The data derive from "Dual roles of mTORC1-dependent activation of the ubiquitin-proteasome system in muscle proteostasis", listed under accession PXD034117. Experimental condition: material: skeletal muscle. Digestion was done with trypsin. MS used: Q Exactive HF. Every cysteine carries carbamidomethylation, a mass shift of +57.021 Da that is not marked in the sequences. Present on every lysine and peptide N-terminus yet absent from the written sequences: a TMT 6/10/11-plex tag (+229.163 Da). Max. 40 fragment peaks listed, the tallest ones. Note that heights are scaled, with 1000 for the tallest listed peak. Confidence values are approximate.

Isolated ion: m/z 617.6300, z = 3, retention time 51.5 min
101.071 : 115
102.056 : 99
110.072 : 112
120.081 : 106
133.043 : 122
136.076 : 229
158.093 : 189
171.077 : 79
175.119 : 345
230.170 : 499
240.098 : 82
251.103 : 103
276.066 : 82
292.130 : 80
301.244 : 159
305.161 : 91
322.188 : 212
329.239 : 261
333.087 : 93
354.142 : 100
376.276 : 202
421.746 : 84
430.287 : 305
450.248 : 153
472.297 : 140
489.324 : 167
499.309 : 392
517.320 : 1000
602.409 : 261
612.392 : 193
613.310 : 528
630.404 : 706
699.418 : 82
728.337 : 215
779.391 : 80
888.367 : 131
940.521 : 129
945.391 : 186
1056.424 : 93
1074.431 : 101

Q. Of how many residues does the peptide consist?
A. A total of 13 residues.

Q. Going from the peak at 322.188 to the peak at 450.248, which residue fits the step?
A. Here the gap is 128.060, a match for glutamine (Q) with its residue mass of 128.059.

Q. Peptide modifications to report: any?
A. Yes, as follows: oxidation on M5.

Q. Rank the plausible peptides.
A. {"VTSLM(+15.99)EGCDYQFR": 0.99}

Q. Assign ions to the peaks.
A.
- 517.320: b3
- 630.404: b4
- 613.310: y4
- 230.170: whole tag
- 499.309: b3-H2O
- 175.119: y1
- 430.287: b2
- 329.239: b1
- 602.409: a4
- 136.076: immonium Y
- 728.337: y5
- 322.188: y2
- 612.392: b4-H2O
- 158.093: y1-NH3
- 945.391: y7
- 489.324: a3
- 301.244: a1
- 450.248: y3
- 888.367: y6
- 133.043: immonium C(cam)
- 101.071: immonium Q
- 120.081: immonium F
- 1074.431: y8
- 102.056: immonium E
- 1056.424: y8-H2O
- 333.087: int GCD
- 305.161: y2-NH3
- 276.066: int CD
- 292.130: int YQ